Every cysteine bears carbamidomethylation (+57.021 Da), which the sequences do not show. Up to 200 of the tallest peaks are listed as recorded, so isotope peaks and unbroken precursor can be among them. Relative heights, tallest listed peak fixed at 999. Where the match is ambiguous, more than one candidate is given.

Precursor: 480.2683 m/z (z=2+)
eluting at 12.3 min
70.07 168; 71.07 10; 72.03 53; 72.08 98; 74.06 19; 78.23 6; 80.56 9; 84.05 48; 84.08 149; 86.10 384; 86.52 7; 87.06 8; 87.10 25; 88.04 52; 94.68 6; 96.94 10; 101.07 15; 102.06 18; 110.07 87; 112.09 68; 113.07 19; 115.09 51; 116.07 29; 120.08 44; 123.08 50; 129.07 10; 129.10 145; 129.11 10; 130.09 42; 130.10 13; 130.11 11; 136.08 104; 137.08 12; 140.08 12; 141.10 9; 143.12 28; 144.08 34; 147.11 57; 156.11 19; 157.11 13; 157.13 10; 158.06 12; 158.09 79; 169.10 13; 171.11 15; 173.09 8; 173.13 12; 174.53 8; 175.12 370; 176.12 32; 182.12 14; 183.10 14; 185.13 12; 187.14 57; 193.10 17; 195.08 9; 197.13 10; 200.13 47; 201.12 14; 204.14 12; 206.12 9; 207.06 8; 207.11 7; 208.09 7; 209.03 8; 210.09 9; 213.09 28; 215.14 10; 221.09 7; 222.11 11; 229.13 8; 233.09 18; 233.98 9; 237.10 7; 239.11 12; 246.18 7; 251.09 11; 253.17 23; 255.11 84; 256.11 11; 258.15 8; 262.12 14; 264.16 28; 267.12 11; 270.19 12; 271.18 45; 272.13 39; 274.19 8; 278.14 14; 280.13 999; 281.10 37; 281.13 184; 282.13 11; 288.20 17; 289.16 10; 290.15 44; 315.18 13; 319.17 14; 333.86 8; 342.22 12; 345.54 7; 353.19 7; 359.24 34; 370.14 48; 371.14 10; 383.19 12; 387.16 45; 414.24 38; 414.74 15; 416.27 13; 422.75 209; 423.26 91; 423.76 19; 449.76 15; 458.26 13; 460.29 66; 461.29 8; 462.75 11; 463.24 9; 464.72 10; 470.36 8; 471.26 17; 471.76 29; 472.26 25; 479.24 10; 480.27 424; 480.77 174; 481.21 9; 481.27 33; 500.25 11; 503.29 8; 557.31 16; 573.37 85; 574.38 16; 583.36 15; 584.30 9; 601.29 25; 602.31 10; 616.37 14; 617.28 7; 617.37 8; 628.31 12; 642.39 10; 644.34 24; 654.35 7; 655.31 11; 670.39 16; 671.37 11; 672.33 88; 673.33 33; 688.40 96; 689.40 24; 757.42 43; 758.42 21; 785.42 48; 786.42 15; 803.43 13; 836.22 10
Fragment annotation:
y1 +R	175.12
y2 +L	288.20
y3 +A	359.24
y4 +T	460.29
y5 +L	573.37
y6 +D	688.40
y7(2+) +R	422.75
b2 +DR	272.13
b3 +D	387.16
b4 +L	500.25
b5 +T	601.29
b6 +A	672.33
b7 +L	785.42
y1-H2O	157.11
y1-NH3	158.09
y2-H2O	270.19
y2-NH3	271.18
y3-NH3	342.22
y6-H2O	670.39
y6-NH3	671.37
y7-NH3(2+)	414.24
b2-NH3	255.11
b3-NH3	370.14
b6-NH3	655.31
a1	88.04
a6	644.34
a7	757.42
precursor-H2O(2+)	471.26
precursor-NH3(2+)	471.76
precursor(2+)	480.27
imm. T	74.06
imm. L/I	86.10
imm. R-NH3	112.09
imm. R	129.11
imm. L/I 13C	87.10
y1 13C	176.12
b2-NH3 13C	256.11
b3-NH3 13C	371.14
y7-NH3(2+) 13C	414.74
y7(2+) 13C	423.26
y7(2+) 13C2	423.76
y4 13C	461.29
precursor-NH3(2+) 13C	472.26
precursor(2+) 13C	480.77
precursor(2+) 13C2	481.27
y5 13C	574.38
b6 13C	673.33
y6 13C	689.40
a7 13C	758.42
b7 13C	786.42
Candidates, best first:
  DRDLTALR [almost certain, 99%]
Modified residues: none
Molecular formula: C39H70N14O14
Calculated mass: 958.5196 Da
Share of listed intensity explained: 47%
Backbone bonds with an ion: 7 of 7
Species: Nitrospira moscoviensis

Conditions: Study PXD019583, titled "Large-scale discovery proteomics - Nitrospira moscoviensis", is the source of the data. Source species: Nitrospira moscoviensis. Sample conditions: strain: M-1; genome: NZ_CP011801.1; material: cells; medium: NOB mineral salts medium with nitrite; setting: membrane bioreactor, steady state; extract: membrane protein fraction (DDM solubilised). Enzyme used for proteolysis: trypsin. The spectra were recorded on Q Exactive.